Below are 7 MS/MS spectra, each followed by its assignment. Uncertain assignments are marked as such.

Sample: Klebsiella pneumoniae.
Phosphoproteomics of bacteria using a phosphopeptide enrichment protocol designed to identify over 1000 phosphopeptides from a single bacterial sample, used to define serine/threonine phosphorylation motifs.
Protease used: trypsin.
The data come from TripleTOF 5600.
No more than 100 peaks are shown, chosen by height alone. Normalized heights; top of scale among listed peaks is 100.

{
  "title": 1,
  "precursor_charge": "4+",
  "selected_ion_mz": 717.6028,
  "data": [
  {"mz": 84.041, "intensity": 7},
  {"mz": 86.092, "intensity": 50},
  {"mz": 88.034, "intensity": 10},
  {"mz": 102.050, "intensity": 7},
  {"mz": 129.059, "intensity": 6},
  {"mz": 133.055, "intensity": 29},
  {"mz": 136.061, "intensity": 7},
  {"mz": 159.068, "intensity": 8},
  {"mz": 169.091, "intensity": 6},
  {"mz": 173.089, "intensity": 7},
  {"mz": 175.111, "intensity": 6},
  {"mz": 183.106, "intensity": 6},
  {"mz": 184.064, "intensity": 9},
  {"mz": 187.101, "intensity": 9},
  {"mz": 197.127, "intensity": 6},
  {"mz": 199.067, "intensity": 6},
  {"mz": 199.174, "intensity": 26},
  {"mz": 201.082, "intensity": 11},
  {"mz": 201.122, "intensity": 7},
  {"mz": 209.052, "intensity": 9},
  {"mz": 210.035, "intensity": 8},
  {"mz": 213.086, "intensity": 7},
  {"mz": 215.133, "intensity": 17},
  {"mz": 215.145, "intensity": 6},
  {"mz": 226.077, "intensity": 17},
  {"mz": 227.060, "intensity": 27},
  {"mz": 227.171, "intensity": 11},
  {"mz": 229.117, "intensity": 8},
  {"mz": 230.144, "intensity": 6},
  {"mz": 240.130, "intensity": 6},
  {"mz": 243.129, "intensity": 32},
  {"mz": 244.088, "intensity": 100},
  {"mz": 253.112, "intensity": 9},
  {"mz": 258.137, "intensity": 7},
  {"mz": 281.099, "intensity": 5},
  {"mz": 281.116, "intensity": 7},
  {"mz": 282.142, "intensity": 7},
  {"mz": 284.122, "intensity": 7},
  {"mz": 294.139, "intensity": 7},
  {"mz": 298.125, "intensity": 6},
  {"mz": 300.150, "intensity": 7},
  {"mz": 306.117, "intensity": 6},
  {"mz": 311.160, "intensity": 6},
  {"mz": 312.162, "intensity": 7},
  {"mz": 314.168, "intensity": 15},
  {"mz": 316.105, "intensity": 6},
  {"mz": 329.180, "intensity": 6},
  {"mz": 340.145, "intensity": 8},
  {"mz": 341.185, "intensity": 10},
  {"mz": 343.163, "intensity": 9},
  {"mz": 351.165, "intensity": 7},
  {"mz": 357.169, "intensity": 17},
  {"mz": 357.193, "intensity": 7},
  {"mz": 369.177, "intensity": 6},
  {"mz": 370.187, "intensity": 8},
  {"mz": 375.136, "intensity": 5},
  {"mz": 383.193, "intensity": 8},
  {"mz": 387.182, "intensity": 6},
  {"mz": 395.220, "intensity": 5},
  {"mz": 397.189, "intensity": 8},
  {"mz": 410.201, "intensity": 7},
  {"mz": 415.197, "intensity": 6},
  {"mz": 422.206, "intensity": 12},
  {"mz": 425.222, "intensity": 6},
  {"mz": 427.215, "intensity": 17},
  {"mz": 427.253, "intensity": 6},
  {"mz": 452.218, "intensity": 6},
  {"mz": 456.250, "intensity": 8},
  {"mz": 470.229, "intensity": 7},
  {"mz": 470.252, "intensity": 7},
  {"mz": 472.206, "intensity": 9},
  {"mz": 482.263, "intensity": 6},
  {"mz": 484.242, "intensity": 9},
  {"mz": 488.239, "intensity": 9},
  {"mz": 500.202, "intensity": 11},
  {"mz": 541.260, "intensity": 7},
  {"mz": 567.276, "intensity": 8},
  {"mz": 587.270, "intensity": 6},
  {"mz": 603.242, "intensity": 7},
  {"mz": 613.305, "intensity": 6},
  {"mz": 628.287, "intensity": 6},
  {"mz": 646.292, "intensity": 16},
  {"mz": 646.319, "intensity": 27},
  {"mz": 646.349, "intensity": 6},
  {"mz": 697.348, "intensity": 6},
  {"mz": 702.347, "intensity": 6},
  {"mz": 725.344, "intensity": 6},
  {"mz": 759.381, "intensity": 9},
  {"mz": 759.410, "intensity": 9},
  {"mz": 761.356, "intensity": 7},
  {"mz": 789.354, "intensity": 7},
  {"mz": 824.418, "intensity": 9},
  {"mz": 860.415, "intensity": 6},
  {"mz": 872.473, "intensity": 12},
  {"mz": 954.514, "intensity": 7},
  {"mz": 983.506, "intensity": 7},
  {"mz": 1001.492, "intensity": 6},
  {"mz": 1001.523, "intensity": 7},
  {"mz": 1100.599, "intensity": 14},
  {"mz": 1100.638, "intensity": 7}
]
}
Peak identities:
y7++ 343.163
y9 954.514
b2 244.088
Top hit: NEQDMAM[+15.9949]AGALDGVFIPHLRGSGPPDR (confidence 25%); else NEQDM[+15.9949]AMAGALDGVFIPHLRGSGPPDR (confidence 25%); else another sequence or form (confidence 50%)
Too few site-determining ions to place the modification firmly.

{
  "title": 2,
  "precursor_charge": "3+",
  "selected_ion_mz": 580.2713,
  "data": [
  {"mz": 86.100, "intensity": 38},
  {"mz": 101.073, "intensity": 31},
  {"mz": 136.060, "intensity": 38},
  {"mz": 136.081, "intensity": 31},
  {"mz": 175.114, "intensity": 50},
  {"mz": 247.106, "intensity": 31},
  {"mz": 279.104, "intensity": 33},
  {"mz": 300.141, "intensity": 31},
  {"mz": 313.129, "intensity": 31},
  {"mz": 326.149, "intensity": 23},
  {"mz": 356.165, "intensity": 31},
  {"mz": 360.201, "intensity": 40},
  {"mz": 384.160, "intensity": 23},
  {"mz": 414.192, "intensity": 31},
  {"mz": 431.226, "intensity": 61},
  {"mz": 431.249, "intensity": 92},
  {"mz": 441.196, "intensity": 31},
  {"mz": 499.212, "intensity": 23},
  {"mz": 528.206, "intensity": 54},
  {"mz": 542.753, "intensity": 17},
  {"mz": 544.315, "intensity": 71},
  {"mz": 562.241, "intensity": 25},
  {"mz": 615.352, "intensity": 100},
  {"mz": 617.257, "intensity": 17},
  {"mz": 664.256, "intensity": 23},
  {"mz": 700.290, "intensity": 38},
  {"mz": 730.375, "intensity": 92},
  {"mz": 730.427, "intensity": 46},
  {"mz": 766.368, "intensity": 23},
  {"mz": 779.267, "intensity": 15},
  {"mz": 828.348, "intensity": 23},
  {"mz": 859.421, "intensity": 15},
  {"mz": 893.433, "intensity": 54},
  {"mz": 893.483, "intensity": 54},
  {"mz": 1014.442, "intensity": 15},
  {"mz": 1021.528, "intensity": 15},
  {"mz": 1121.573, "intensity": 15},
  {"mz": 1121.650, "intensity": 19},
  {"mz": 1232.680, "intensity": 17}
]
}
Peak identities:
y3 360.201
y4 431.226
y5 544.315
y6 615.352
y7 730.375
y8 893.433
b8 617.257
b7-H2O 528.206
b9-H2O 700.290
b10-H2O 828.348
Top hit: ASGDSAGATQYDALANAR (confidence 90%)
Error: +0.2 ppm
Intensity explained: 39%
Cleavages seen: 7 of 17

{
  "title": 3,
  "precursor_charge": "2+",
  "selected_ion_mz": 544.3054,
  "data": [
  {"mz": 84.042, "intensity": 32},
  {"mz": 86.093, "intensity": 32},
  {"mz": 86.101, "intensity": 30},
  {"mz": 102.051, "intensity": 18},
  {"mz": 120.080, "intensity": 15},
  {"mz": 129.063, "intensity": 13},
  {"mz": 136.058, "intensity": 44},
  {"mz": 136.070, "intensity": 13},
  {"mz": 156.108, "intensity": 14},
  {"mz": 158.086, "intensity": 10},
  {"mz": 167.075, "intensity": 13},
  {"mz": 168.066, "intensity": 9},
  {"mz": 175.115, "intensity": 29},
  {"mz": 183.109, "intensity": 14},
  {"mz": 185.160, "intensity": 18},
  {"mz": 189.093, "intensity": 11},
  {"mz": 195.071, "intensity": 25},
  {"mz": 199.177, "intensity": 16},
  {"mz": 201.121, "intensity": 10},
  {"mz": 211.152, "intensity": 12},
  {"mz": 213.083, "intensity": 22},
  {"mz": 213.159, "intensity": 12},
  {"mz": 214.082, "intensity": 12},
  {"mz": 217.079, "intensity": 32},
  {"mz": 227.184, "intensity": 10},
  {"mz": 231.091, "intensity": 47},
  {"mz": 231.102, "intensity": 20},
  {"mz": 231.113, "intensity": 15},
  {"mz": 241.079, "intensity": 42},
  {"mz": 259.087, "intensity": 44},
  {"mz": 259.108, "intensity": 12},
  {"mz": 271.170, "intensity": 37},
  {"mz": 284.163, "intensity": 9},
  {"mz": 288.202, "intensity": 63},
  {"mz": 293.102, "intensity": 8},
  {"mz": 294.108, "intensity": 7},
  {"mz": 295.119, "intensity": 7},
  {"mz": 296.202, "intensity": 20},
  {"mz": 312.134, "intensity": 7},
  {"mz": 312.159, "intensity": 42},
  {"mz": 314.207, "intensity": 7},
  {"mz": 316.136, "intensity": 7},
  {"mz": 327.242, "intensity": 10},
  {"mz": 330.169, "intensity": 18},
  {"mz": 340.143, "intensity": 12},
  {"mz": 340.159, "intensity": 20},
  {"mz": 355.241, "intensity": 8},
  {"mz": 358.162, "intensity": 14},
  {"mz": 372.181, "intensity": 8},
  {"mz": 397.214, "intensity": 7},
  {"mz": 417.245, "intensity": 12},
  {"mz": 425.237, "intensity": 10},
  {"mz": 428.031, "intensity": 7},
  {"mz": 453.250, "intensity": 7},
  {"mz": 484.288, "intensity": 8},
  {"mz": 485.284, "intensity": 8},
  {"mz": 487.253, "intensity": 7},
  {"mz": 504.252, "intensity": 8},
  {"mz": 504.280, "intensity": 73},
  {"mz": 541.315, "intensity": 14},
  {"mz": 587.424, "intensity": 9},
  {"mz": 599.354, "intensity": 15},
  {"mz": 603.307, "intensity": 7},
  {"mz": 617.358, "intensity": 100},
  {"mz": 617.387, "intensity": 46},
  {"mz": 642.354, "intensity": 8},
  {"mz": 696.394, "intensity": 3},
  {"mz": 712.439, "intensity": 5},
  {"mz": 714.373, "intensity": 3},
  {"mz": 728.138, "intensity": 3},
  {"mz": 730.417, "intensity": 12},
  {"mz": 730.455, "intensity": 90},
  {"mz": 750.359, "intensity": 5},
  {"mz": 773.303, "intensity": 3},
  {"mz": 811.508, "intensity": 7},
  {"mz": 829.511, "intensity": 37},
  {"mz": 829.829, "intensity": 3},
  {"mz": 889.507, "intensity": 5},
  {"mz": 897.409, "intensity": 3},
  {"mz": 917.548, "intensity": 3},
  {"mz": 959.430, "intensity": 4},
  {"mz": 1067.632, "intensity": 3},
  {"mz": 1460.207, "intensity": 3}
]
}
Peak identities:
y2 288.202
y3 417.245
y4 504.280
y5 617.358
y6 730.455
y7 829.511
b2 259.087
b3 358.162
y4-NH3 487.253
y5-H2O 599.354
y6-H2O 712.439
y7-H2O 811.508
b2-H2O 241.079
b3-H2O 340.143
a2 231.102
a3 330.169
int(LLS) 314.207
Top hit: EEVLLSEIR (confidence 99%)
Error: +3.8 ppm
Intensity explained: 38%
Cleavages seen: 6 of 8

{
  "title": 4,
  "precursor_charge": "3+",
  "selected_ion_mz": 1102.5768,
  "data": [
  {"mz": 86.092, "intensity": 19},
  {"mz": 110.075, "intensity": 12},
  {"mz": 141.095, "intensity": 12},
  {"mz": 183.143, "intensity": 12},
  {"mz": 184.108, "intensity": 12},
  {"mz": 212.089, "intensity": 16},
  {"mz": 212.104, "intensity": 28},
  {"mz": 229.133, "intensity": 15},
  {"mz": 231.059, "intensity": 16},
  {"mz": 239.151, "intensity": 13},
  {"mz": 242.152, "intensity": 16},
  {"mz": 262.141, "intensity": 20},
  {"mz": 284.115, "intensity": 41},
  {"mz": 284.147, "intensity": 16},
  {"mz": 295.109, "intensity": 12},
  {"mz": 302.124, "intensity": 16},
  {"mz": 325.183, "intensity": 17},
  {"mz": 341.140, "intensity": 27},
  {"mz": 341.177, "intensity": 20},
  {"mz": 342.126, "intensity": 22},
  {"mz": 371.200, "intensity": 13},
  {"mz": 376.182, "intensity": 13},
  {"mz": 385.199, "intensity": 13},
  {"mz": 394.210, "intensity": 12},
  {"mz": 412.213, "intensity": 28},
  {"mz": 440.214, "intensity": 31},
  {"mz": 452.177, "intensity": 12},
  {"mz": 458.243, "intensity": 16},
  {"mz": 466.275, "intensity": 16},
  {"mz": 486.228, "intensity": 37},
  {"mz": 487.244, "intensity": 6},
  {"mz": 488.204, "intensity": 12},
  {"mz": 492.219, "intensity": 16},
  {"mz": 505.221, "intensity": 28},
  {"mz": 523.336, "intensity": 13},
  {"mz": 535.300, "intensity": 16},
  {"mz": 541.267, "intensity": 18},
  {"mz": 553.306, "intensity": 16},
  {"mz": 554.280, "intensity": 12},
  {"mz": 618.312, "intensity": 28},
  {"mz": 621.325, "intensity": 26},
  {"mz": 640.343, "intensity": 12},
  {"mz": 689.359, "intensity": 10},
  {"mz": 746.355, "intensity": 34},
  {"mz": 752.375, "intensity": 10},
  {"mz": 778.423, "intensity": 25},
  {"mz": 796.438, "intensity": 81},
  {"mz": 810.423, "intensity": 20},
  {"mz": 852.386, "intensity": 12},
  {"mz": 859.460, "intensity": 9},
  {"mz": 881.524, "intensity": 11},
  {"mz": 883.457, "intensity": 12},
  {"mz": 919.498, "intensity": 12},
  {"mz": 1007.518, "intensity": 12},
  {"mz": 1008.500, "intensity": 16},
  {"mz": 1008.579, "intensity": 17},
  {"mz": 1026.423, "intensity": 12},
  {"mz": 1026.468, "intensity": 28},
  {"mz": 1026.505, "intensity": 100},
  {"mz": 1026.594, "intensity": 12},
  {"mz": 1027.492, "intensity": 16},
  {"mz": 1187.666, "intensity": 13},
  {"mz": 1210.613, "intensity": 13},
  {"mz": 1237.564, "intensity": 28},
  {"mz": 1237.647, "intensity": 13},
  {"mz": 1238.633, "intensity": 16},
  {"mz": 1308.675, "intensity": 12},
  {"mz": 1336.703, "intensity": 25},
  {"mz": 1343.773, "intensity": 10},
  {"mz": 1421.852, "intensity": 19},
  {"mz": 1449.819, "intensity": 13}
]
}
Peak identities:
y2 262.141
y3 376.182
y4 505.221
y5 618.312
y6 689.359
y7 746.355
y8 859.460
b2 231.059
b4 486.228
b7 810.423
b9 1026.468
b11 1237.564
y4-NH3 488.204
int(DVR) 371.200
int(PADGV) 440.214
Top hit: DDVRPLNTDPNVLVMPADGVISQLGAIENDK (confidence 90%)
Error: +14.4 ppm
Intensity explained: 24%
Cleavages seen: 12 of 30

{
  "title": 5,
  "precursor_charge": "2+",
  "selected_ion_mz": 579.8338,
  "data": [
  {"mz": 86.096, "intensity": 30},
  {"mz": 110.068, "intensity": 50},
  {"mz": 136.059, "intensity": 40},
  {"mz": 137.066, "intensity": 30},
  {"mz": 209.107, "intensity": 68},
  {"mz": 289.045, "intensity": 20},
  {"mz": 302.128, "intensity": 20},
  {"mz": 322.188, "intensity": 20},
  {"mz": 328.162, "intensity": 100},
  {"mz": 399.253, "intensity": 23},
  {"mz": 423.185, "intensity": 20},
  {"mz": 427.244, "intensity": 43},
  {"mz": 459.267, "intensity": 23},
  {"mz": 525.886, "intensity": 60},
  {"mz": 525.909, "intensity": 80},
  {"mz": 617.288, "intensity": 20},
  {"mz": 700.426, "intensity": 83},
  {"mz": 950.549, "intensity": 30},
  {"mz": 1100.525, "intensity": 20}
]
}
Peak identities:
y6 700.426
y8 950.549
b2 209.107
int(AHI) 322.188
Imm-L/I 86.096
Imm-H 110.068
Top hit: HAHIPVMVVR (confidence 60%); else another sequence or form (confidence 40%)

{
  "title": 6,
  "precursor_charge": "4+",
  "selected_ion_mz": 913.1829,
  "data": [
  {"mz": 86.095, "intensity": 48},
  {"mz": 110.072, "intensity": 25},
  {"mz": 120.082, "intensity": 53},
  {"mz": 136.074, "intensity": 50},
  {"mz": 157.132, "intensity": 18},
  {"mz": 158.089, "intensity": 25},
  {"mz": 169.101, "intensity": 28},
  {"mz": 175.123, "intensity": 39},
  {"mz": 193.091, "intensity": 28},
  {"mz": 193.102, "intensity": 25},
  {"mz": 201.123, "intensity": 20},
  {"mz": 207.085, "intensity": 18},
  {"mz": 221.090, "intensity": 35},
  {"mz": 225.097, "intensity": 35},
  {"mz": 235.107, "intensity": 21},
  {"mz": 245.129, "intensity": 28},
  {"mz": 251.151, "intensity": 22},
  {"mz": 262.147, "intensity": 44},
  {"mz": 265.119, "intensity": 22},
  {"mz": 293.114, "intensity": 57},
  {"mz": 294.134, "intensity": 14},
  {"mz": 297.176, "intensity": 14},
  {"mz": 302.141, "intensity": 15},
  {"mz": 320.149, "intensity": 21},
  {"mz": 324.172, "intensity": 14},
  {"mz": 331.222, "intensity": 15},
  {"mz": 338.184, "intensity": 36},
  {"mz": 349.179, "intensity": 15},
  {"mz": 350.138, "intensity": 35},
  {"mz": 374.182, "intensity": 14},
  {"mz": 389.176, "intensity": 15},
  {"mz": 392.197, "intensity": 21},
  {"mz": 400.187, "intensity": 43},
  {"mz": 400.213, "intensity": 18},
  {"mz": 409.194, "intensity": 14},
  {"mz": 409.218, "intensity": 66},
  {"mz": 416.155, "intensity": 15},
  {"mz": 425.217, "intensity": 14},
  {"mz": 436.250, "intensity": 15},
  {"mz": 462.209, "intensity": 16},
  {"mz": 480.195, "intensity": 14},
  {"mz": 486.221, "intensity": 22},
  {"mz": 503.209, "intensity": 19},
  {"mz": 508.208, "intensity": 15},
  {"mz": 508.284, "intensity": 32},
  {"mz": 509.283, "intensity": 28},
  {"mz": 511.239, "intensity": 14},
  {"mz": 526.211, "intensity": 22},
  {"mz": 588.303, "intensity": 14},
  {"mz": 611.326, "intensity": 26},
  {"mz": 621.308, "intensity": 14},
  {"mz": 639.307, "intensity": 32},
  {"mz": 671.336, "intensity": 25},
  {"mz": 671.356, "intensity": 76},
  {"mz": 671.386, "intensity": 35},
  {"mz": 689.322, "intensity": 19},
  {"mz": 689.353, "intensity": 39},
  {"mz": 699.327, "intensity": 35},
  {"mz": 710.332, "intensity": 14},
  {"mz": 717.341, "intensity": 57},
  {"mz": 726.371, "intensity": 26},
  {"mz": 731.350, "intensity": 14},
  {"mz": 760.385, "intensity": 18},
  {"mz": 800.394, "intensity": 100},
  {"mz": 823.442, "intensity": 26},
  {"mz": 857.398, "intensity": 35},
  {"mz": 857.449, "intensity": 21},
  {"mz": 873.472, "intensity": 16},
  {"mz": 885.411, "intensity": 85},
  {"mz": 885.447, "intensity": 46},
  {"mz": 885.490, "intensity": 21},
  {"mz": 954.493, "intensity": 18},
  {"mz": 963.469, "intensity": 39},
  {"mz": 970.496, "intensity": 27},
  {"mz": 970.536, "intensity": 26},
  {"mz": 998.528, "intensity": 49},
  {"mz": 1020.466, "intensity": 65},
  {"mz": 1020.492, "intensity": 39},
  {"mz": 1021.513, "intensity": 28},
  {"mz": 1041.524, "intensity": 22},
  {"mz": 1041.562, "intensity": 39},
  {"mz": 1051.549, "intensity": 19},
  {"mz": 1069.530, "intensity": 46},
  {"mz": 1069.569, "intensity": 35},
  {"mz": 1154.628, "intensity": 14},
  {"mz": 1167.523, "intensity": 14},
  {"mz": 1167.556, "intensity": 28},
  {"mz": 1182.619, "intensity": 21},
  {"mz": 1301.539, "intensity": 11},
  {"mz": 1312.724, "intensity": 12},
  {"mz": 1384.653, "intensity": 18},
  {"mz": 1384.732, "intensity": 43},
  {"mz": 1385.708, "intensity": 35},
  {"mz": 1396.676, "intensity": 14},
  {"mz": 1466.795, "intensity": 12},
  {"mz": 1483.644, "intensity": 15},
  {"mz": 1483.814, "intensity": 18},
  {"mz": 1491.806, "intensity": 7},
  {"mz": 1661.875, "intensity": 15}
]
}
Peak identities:
y2 262.147
y3 409.218
y4 508.284
y5 671.356
y6 800.394
y7 963.469
y8 1020.466
y9 1167.556
y12 1483.644
b3 400.187
b6 717.341
b8 885.411
b10 1069.530
b11 1182.619
b18++ 954.493
y1-NH3 158.089
y2-NH3 245.129
y3-NH3 392.197
b6-H2O 699.327
b10-H2O 1051.549
a11 1154.628
int(SHL) 338.184
Imm-L/I 86.095
Imm-H 110.072
Imm-F 120.082
Imm-Y 136.074
Top hit: ENRPGYPAIAISDVSHLSC[+57.0215]VSNDFGYEYVFSR (confidence 90%)
Error: +2.2 ppm
Intensity explained: 39%
Cleavages seen: 15 of 31

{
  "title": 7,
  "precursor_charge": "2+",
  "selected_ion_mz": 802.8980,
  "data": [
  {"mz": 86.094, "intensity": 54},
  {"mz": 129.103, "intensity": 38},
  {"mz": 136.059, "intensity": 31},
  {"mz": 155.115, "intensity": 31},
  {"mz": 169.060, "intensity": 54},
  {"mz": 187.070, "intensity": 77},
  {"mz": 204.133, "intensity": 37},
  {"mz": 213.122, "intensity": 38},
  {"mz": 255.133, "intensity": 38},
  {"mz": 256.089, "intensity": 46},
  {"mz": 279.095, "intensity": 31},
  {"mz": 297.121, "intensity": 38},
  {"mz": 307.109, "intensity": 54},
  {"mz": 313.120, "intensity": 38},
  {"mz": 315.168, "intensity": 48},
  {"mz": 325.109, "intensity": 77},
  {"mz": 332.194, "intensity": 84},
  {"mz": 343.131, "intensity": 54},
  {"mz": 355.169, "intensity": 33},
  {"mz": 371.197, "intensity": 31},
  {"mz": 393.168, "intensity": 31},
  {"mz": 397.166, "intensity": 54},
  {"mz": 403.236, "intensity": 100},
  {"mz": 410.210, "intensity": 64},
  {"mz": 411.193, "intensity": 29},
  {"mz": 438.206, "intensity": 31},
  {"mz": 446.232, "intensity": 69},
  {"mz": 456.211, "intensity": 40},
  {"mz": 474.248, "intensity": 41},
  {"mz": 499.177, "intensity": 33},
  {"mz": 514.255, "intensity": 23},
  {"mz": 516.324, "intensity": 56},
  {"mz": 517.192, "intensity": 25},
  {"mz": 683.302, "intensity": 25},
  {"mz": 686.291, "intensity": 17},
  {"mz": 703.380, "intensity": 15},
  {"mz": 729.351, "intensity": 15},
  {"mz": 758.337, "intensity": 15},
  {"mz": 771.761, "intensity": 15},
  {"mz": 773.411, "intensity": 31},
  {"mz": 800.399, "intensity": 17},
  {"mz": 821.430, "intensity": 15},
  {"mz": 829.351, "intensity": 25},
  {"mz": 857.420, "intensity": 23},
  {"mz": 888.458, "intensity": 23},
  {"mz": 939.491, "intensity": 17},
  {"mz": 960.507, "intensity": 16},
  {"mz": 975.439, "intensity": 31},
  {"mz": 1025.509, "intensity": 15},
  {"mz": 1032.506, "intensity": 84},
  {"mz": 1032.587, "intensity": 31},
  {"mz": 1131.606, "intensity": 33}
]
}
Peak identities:
y2 204.133
y4 332.194
y5 403.236
y6 516.324
y9 773.411
y10 888.458
y12 1032.506
b2 187.070
y1-H2O 129.103
y4-NH3 315.168
y17-H2O++ 729.351
b2-H2O 169.060
b3-H2O 256.089
b4-H2O 343.131
b5-H2O 456.211
int(AGEL) 371.197
Imm-L/I 86.094
Top hit: EGSSLVGSDAGELAGAGK (confidence 90%)
Error: +7.8 ppm
Intensity explained: 44%
Cleavages seen: 8 of 17